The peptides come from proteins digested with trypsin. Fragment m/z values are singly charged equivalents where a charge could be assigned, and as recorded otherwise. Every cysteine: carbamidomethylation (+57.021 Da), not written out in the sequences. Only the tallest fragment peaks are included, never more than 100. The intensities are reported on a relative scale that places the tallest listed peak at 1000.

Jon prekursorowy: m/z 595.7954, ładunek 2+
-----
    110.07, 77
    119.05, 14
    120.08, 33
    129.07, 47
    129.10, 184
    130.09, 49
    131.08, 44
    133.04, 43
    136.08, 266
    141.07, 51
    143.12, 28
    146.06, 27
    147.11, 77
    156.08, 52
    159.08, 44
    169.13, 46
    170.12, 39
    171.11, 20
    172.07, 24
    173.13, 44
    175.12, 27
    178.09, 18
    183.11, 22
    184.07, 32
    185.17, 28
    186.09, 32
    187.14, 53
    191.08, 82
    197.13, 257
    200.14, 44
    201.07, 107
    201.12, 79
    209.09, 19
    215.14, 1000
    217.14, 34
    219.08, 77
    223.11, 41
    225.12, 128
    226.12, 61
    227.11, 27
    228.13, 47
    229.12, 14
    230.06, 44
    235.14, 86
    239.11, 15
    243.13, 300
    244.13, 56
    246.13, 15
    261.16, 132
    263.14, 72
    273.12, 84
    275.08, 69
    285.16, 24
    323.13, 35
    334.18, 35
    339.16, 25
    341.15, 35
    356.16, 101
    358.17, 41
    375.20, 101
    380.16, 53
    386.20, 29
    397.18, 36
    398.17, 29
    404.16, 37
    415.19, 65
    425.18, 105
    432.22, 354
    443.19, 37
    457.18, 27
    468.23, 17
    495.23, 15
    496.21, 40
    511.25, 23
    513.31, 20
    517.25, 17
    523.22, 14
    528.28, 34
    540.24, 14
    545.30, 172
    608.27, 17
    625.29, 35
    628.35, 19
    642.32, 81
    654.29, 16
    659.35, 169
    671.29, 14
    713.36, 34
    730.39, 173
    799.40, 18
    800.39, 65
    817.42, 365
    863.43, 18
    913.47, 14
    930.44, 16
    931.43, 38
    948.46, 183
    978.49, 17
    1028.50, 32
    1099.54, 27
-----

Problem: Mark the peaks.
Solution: 147.11 (y1 +K), 261.16 (y2 +N), 375.20 (y3 +N), 432.22 (y4 +G), 545.30 (y5 +L), 659.35 (y6 +N), 730.39 (y7 +A), 817.42 (y8 +S), 948.46 (y9 +M), 243.13 (b2 +EL), 930.44 (b9), 129.10 (y1-18), 130.09 (y1-17), 244.13 (y2-17), 358.17 (y3-17), 415.19 (y4-17), 528.28 (y5-17), 642.32 (y6-17), 713.36 (y7-17), 799.40 (y8-18), 800.39 (y8-17), 931.43 (y9-17), 225.12 (b2-18), 356.16 (b3-18), 443.19 (b4-18), 215.14 (a2), 131.08 (internal SA-28), 141.07 (internal SA-18), 143.12 (internal LG-28), 159.08 (internal SA), 171.11 (internal LG), 172.07 (internal GN), 186.09 (internal AN), 191.08 (internal MS-28), 200.14 (internal NL-28), 201.07 (internal MS-18), 219.08 (internal MS), 228.13 (internal NL), 273.12 (internal SAN), 285.16 (internal NLG), 386.20 (internal SANL), 404.16 (internal MSAN)

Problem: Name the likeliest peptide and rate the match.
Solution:
1. ELMSANLGNNK, probability 99%

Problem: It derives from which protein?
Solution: SFRICE_040026 (SFRICE_040026, A0A2H1WNK9, Spodoptera frugiperda), residues 673 to 683; number of other genes with the same peptide: 1.

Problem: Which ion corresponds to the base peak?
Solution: That's a2 at m/z 215.14, in other words the first 2 residues (EL), charge 1+, minus CO.